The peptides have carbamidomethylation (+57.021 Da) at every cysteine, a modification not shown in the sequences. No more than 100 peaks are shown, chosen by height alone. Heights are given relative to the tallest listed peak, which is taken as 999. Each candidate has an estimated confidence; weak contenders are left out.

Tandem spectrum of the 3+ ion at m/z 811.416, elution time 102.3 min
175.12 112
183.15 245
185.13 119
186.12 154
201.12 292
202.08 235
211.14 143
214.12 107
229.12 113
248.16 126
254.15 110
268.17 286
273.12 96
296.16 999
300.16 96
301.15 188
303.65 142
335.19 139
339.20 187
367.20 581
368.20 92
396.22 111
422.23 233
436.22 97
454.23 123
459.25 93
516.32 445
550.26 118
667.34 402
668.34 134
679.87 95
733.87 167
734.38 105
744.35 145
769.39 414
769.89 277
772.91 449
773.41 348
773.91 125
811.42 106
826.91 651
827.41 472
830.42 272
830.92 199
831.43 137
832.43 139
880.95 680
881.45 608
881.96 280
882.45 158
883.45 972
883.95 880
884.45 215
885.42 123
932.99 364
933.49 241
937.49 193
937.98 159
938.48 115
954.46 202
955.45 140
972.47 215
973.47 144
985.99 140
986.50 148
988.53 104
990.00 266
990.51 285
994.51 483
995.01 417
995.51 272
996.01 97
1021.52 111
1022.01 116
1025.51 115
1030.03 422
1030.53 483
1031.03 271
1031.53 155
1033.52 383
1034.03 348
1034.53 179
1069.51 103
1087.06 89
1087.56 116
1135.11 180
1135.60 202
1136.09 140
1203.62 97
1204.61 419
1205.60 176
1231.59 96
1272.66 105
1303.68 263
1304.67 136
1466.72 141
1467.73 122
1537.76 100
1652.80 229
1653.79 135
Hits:
1. [Gln->pyro-Glu]-QALASNVIDAYVSERPEALSSTK: 0.99
Bond coverage: 14 of 22
Source protein: ABC transporter substrate-binding protein/permease (IGS65_006610, A0AAX1K1S9)
Residues: 182-204
Species: Streptococcus mutans
Precursor neutral mass: 2431.226 Da
Order taken from the database: Q1-L3, S13-E14, R15-L19, T22-K23
Fragment matches:
y2 248.16
y3 335.19
y4 422.23
y9 988.53
y11 1204.61
y12 1303.68
y13++ 733.87
y14++ 769.39
y15 1652.80
y15++ 826.91
y16++ 883.45
y17++ 932.99
y18++ 990.00
y19++ 1033.52
b3 296.16
b4 367.20
b5 454.23
b7 667.34
b5-H2O 436.22
b6-H2O 550.26
a3 268.17
a4 339.20
int AL 185.13
int NV-CO 186.12
int LS 201.12
int SN 202.08
int NV 214.12
int ID 229.12
int ASN 273.12
int IDA 300.16
int SNV 301.15
b4 13C 368.20
b7 13C 668.34
y13++ 13C 734.38
y14++ 13C 769.89
y15++ 13C 827.41
y16++ 13C 883.95
y16++ 13C2 884.45
y17++ 13C 933.49
y18++ 13C 990.51
y19++ 13C 1034.03
y19++ 13C2 1034.53
y15 13C 1653.79

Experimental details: The sample originates from Streptococcus mutans serotype C. Sample details: material: cytoplasmic membrane; medium: Terleckyj defined medium; genotype: wild type. For digestion, trypsin was used. Which instrument? Q Exactive HF.